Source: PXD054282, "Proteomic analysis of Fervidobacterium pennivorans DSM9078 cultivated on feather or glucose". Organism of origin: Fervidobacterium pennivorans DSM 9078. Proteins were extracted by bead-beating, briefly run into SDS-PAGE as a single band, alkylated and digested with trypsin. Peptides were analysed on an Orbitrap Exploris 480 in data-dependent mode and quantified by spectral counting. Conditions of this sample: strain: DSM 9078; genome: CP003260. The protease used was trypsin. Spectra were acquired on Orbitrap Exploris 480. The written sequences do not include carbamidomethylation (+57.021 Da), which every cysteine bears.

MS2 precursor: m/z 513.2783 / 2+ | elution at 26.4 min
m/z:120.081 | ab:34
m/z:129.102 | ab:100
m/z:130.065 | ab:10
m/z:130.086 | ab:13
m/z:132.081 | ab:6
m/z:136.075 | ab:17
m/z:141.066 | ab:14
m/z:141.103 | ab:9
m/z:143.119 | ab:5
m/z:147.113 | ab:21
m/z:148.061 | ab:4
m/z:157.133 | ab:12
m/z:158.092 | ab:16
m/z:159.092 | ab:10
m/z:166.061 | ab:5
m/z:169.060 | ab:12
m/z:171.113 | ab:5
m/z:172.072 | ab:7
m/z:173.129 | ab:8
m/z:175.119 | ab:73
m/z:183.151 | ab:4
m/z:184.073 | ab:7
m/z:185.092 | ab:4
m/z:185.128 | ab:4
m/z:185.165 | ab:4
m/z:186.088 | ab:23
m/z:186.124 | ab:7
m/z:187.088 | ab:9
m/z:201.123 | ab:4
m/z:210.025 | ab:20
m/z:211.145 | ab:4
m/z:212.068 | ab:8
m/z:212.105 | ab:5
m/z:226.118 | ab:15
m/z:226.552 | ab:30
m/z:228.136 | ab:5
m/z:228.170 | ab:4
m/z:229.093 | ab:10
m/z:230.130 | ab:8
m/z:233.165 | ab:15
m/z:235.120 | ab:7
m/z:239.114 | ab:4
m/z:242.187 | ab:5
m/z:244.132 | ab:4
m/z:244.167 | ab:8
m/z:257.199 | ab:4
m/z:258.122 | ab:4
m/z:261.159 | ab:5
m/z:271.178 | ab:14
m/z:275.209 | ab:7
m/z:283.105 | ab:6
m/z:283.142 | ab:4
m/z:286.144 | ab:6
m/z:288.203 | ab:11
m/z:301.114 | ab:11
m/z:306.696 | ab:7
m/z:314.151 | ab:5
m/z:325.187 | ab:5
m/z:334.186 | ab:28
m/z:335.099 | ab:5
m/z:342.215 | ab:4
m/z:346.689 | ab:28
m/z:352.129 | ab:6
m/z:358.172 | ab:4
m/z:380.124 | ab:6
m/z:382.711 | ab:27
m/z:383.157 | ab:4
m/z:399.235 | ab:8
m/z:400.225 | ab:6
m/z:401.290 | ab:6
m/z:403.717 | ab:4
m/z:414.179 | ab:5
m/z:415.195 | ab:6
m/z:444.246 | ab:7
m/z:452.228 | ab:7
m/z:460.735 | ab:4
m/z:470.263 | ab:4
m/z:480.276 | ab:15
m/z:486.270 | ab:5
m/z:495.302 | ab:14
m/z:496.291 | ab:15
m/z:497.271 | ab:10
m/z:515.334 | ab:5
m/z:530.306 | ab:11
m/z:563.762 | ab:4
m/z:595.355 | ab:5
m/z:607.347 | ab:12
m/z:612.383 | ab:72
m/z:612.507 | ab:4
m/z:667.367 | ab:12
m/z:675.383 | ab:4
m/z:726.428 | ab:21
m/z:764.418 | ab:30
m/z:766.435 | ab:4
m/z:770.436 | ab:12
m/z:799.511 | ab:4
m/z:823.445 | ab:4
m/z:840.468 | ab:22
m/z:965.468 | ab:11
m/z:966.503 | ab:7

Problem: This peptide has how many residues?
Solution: It has 9 residues.

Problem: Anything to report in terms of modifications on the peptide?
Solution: Negative.

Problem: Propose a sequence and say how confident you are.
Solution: ANNNPNLLR (prob. 99%)

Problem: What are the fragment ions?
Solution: 175.119 is y1; 288.203 is y2; 401.290 is y3; 515.334 is y4; 612.383 is y5; 306.696 is y5 2+; 726.428 is y6; 840.468 is y7; 186.088 is b2; 414.179 is b4; 271.178 is y2-NH3; 595.355 is y5-NH3; 823.445 is y7-NH3; 169.060 is b2-NH3; 283.105 is b3-NH3; 158.092 is a2; 325.187 is int PNL

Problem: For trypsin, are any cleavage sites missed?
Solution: Zero missed sites.

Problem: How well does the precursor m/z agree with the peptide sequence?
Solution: The error is +0.6 ppm, given a calculated m/z of 513.2780.

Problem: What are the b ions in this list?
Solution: b2 and b4.

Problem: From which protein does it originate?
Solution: Diaminopimelate decarboxylase (lysA, H9UAL9), residues 61 to 69.